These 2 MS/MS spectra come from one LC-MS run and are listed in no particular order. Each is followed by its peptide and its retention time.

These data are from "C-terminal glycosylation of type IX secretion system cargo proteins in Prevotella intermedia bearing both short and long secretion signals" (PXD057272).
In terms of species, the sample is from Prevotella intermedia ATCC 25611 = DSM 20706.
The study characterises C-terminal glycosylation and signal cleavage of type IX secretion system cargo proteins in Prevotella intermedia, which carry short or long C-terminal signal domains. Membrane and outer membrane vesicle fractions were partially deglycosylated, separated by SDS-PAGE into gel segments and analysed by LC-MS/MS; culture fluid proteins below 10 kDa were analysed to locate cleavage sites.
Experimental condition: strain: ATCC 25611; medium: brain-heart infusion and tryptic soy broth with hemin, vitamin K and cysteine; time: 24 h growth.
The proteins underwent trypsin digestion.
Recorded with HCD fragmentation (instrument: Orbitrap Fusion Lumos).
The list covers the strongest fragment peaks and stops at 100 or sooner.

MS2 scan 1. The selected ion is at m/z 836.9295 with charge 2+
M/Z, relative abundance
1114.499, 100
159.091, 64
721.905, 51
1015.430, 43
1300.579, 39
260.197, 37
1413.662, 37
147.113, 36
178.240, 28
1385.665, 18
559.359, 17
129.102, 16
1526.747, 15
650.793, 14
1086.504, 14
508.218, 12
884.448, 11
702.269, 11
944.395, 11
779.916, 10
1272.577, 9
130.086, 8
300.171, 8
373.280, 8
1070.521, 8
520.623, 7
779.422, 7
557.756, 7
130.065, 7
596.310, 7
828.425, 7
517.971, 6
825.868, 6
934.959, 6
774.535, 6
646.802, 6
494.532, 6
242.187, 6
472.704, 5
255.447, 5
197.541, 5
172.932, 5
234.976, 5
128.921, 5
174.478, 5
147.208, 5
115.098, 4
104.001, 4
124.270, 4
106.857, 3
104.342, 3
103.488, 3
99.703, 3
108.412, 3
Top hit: DDERADEIAVWLLK, probability 0.99
Assignments: 129.102 y1-H2O; 130.086 y1-NH3; 147.113 y1; 159.091 imm W; 242.187 y2-H2O; 260.197 y2; 300.171 internal WL; 373.280 y3; 472.704 b8^2; 508.218 b9^2; 557.756 b10^2; 559.359 y4; 650.793 b11^2; 702.269 b6; 721.905 y12^2; 779.422 y13^2; 944.395 b8; 1015.430 b9; 1086.504 a10; 1114.499 b10; 1272.577 a11; 1300.579 b11; 1385.665 a12; 1413.662 b12; 1526.747 b13
RT: 52.2 min

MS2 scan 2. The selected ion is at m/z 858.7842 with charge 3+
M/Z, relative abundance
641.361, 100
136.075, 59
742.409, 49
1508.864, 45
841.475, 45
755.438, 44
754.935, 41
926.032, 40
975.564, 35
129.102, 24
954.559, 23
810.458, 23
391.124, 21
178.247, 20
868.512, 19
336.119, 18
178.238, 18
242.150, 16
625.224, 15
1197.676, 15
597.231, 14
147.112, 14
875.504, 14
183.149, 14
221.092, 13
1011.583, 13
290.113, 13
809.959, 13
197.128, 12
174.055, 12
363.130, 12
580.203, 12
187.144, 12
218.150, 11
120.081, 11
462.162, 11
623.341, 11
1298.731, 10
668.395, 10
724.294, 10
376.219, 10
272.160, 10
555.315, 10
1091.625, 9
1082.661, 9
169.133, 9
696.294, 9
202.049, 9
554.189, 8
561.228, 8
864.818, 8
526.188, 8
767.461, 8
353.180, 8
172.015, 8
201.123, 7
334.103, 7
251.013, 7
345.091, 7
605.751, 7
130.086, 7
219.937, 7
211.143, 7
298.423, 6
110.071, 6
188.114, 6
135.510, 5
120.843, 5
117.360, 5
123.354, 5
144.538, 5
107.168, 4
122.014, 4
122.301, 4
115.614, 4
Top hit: YGDW[Dioxidation]AVTIQPLTDKLVTPPASAAK, probability 0.90
Assignments: 129.102 y1-H2O; 130.086 y1-NH3; 136.075 imm Y; 147.112 y1; 183.149 internal PL-CO; 201.123 y2-NH3; 211.143 internal PL; 218.150 y2; 221.092 b2; 242.150 internal IQ; 272.160 y3-NH3; 290.113 internal W[Dioxidation]A; 334.103 internal DW[Dioxidation]; 336.119 b3; 353.180 internal PPAS; 376.219 y4; 391.124 internal GDW[Dioxidation]; 462.162 internal GDW[Dioxidation]A; 554.189 b4; 555.315 internal PLTDK; 597.231 a5; 625.224 b5; 641.361 y7; 668.395 internal PLTDKL; 696.294 a6; 724.294 b6; 742.409 y8; 754.935 y15^2; 755.438 y15^2 M+1; 809.959 y16-H2O^2; 810.458 y16-NH3^2; 841.475 y9; 875.504 y17^2; 926.032 y18^2; 954.559 y10; 975.564 y19^2; 1082.661 y11; 1197.676 y12; 1298.731 y13; 1508.864 y15
RT: 47.2 min